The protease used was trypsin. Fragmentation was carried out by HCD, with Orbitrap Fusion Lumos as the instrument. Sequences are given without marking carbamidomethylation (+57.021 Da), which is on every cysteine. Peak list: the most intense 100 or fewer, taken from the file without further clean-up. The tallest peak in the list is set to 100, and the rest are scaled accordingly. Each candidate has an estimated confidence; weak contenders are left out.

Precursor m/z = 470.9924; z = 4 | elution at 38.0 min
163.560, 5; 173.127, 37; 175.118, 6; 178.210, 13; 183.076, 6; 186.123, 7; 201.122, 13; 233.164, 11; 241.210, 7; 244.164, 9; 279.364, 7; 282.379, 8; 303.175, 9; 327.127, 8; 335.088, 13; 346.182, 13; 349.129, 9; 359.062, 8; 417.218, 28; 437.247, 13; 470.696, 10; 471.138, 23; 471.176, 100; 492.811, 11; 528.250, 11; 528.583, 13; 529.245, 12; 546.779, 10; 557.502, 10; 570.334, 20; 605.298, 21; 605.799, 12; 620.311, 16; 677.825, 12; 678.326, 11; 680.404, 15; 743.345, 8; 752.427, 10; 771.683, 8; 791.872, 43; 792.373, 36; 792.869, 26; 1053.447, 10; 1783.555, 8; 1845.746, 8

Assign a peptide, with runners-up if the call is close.
* IGKPMDFSRFDGLAGNR [confident, 99%]

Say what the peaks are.
y1 (175.12); y3 (346.18); y4 (417.22); y14(3+) (528.25); y14(3+) iso1 (528.58); y10(2+) (546.78); y11(2+) (620.31); y12(2+) (677.83); y12(2+) iso1 (678.33); y13(2+) (743.35); y14(2+) (791.87); y14(2+) iso1 (792.37); y14(2+) iso2 (792.87)

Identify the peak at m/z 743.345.
m/z 743.345, ion y13(2+), the last 13 residues (MDFSRFDGLAGNR), charge 2+.

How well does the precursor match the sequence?
Error +2.2 ppm vs. calculated m/z 470.9914.